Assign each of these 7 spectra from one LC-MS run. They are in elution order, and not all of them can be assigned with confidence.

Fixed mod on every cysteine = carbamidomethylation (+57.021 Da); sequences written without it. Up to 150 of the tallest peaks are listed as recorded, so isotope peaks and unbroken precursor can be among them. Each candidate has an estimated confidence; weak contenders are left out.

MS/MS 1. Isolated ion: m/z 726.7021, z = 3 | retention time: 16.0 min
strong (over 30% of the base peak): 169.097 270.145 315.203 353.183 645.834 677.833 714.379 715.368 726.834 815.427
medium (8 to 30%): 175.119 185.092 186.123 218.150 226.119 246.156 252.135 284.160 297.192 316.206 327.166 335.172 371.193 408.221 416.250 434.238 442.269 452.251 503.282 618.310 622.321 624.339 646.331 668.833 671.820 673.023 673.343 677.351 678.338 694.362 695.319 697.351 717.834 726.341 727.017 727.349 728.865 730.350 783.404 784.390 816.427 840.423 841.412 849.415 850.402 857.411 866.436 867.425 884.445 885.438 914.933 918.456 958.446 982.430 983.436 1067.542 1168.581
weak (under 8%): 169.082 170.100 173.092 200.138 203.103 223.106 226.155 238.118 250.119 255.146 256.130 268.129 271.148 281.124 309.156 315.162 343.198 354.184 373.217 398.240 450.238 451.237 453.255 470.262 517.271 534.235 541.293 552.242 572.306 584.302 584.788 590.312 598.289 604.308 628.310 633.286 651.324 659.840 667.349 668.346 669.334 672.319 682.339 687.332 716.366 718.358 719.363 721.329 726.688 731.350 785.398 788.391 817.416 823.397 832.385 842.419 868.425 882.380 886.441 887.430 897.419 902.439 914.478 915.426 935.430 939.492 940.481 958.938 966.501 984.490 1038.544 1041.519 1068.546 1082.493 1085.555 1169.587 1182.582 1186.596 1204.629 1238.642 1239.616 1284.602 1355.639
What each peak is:
b2-NH3 169.097
b2-NH3 13C 170.100
b2 186.123
y2-H2O 200.138
y2 218.150
b3-H2O 255.146
b3-NH3 256.130
b4-NH3 327.166
y8++ 408.221
y6-H2O 572.306
y6 590.312
b7-NH3 598.289
b13-H2O++ 673.343
b13++ 682.339
y13++ 718.358
y8 815.427
y8 13C 816.427
y9 914.478
Putative peptide: GKSASSPKPDT(+79.97)KVPQATAEAK (45%) / GKSASS(+79.97)PKPDTKVPQATAEAK (20%) / GKSAS(+79.97)SPKPDTKVPQATAEAK (10%) / something unlisted (25%)
The doubt is over which residue is modified.

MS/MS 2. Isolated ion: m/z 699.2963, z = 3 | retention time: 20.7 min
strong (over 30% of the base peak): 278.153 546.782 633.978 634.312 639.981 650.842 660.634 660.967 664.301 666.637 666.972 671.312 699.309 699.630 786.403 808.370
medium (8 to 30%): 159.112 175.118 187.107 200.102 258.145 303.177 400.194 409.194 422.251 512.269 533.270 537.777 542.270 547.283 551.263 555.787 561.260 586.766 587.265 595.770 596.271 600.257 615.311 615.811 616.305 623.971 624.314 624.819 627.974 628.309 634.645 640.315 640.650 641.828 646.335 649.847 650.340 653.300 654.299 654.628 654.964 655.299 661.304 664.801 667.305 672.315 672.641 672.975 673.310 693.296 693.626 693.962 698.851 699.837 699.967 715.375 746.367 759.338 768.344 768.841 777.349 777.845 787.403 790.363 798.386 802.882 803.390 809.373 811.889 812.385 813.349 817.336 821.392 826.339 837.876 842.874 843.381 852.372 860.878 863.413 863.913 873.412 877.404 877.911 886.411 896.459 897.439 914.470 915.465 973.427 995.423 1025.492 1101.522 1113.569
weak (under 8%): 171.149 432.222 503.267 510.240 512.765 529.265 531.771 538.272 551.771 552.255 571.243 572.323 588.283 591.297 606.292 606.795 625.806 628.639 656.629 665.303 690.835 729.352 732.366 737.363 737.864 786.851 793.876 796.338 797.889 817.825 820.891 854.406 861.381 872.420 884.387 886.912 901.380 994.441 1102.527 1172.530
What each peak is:
y2 278.153
b3 400.194
y3 409.194
y4 510.240
b9-H3PO4++ 512.269
b9-H2O++ 552.255
b9++ 561.260
b5-NH3 571.243
b10-H3PO4++ 595.770
b10-H3PO4++ 13C 596.271
y12-H3PO4++ 615.311
y12-H3PO4++ 13C 615.811
y12++ 664.301
y12++ 13C 664.801
y12++ 13C2 665.303
precursor-H3PO4+++ 666.637
precursor-H3PO4+++ 13C 666.972
precursor-H3PO4+++ 13C2 667.305
b6-H3PO4 671.312
b6-H3PO4 13C 672.315
y8-H2O 790.363
y8 808.370
y8 13C 809.373
b16-H3PO4++ 860.878
b16-H3PO4++ 13C 861.381
Putative peptide: ENRTST(+79.97)PVRS(+79.97)PGGSTMMK (70%) / ENRTST(+79.97)PVRSPGGS(+79.97)TMMK (15%) / ENRTS(+79.97)TPVRS(+79.97)PGGSTMMK (5%)
The doubt is over which residue is modified.

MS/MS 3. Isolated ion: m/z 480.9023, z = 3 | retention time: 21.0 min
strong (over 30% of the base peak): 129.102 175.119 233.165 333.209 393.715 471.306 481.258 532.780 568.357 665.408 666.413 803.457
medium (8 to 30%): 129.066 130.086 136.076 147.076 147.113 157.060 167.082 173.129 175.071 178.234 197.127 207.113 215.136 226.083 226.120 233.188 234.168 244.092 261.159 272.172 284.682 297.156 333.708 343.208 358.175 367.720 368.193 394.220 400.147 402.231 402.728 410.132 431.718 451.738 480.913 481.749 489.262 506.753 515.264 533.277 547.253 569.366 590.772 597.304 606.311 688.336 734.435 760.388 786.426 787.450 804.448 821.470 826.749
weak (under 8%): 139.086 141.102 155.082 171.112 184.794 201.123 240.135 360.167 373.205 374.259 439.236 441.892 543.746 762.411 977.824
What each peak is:
y1 175.119
a2 233.165
a2 13C 234.168
b2 261.159
y5++ 284.682
y6++ 333.209
y6++ 13C 333.708
y7-H3PO4++ 367.720
y4 471.306
y10++ 547.253
y5 568.357
y5 13C 569.366
y11++ 590.772
y6 665.408
y6 13C 666.413
y7-H3PO4 734.435
y8-H3PO4 821.470
Putative peptide: LFSSSSS(+79.97)PPPAKR (98%)
Share of listed intensity explained: 41%

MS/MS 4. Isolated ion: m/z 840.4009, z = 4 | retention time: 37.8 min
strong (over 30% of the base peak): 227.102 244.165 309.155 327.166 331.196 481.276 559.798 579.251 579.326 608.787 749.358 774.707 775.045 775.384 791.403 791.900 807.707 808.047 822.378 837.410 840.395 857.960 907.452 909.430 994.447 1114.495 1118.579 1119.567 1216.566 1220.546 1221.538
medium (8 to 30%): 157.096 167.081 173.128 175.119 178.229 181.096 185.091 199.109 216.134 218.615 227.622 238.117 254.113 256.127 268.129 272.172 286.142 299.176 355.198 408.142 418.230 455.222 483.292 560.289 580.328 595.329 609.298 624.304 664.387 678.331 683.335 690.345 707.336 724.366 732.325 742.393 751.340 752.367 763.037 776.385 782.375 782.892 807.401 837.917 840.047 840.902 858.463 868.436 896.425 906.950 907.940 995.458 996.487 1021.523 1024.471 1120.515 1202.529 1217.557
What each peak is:
y3-H3PO4++ 157.096
y2 244.165
int APS 256.127
int PST-H2O 268.129
int PST 286.142
int NPP 309.155
int PTQ 327.166
int PGTV 355.198
y5-H3PO4 481.276
int PGTVK 483.292
y12-H3PO4++ 559.798
y5 579.251
y12++ 608.787
b7-H2O 707.336
y7 751.340
b8 782.375
y8 822.378
y18-H3PO4++ 857.960
y18-H3PO4++ 13C 858.463
y18++ 906.950
y18++ 13C 907.452
b10 994.447
b10 13C 995.458
y11-H3PO4 1021.523
y12-H3PO4 1118.579
b12-H2O 1202.529
y12 1216.566
b12 1220.546
Putative peptide: (-17.03)-QEAPSTKGPDPEPTQPGTVKNPPEAATAPAS(+79.97)PK (90%)
Share of listed intensity explained: 34%

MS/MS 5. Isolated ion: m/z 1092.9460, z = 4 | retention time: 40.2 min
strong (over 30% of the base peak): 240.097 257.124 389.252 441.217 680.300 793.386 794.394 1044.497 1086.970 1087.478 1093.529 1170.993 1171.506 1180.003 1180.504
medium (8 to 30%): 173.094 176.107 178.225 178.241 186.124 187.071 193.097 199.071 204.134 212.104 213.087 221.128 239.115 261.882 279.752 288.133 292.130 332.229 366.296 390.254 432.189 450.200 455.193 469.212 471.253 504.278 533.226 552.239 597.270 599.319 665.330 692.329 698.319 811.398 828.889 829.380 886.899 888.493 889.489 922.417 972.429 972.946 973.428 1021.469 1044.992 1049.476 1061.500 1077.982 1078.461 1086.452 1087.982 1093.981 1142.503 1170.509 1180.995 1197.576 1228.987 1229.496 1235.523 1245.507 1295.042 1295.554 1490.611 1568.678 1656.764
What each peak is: none
Putative peptide: no reliable match

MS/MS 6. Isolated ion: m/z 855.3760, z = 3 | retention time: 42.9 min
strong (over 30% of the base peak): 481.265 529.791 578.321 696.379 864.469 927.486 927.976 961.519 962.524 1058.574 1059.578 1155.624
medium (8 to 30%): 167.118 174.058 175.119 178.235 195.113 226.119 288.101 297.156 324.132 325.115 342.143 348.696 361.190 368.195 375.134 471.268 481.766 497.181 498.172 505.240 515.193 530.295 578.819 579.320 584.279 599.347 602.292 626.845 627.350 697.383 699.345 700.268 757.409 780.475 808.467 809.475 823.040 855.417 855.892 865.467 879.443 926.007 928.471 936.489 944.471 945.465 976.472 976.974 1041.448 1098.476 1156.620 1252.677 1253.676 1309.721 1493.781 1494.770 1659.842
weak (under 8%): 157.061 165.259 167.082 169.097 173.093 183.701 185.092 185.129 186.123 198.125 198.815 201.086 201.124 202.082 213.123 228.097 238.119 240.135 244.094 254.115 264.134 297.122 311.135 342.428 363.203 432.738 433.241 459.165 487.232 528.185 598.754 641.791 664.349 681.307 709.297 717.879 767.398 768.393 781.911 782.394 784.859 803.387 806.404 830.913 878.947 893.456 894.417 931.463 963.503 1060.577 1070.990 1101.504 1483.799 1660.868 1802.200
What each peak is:
int PS-H2O 167.082
int PP-CO 167.118
int PA 169.097
b1 174.058
y1 175.119
int PS 185.092
int PP 195.113
int PQ-CO 198.125
int NS 202.082
int PQ 226.119
b2 288.101
int APQ 297.156
y6++ 348.696
int PPPA 363.203
b3 375.134
y8++ 432.738
y8++ 13C 433.241
int PPPS(+79.97) 459.165
y4 471.268
y9++ 481.265
y9++ 13C 481.766
b5-H3PO4 515.193
y10++ 529.791
y10++ 13C 530.295
y11++ 578.321
y11++ 13C 578.819
y11++ 13C2 579.320
y12++ 626.845
y12++ 13C 627.350
y6 696.379
y6 13C 697.383
b7-H3PO4 709.297
y16-H3PO4++ 781.911
y8 864.469
y8 13C 865.467
y19-H3PO4++ 927.486
y9 961.519
y9 13C 962.524
y19++ 976.472
y19++ 13C 976.974
y10 1058.574
y10 13C 1059.578
y10 13C2 1060.577
y11 1155.624
y11 13C 1156.620
y12 1252.677
y12 13C 1253.676
y15 1493.781
Putative peptide: (+42.01)-MNSGT(+79.97)PPPS(+79.97)PSGPPPPPAPQPQAR (98%)
Share of listed intensity explained: 61%

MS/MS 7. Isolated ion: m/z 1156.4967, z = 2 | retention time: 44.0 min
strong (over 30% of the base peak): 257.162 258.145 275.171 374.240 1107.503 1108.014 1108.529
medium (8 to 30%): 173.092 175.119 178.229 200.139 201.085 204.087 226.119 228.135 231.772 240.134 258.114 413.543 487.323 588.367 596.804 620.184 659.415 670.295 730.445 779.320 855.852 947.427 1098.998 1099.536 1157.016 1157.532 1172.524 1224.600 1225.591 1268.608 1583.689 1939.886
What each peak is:
y2-H2O 257.162
y2-NH3 258.145
y2 275.171
y3 374.240
y4 487.323
y5 588.367
y6 659.415
y7 730.445
precursor-H3PO4++ 1107.503
precursor-H3PO4++ 13C 1108.014
y11 1224.600
y14 1583.689
Putative peptide: TGSTS(+79.97)SKEDDYESDAATIVQK (25%) / TGS(+79.97)TSSKEDDYESDAATIVQK (20%) / TGSTSS(+79.97)KEDDYESDAATIVQK (15%) / TGST(+79.97)SSKEDDYESDAATIVQK (15%) / something unlisted (25%)
The doubt is over which residue is modified.

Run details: Source species: Mus musculus. Sample details: strain: C57; material: sensorimotor cortex homogenate; treatment: monomeric alpha-synuclein (control); time: 3 months post-injection; extract: phosphopeptide enrichment (PolyMAC). Digested with trypsin. How were the spectra acquired? On Orbitrap Fusion Lumos, using HCD.